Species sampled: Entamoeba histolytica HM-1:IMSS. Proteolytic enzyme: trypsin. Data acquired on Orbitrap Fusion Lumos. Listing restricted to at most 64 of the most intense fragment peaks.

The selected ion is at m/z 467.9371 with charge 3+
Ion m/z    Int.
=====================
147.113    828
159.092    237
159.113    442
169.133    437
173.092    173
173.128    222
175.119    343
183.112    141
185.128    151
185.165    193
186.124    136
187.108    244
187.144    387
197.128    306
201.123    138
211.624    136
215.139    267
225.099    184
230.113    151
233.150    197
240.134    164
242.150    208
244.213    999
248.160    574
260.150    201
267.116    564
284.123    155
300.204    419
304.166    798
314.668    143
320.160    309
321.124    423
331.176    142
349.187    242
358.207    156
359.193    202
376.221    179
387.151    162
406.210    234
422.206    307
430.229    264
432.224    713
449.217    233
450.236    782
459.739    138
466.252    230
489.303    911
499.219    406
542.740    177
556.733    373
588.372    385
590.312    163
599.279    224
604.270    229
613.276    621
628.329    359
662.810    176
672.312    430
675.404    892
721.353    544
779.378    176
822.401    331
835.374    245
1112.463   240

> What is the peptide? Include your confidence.
LKQEEVSVLQTK
Confidence in the match: firm

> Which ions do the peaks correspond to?
147.113 y1, 248.160 y2, 376.221 y3, 489.303 y4, 588.372 y5, 675.404 y6, 628.329 b5, 314.668 b5^2+, 358.207 y3-H2O, 359.193 y3-NH3, 387.151 int QEE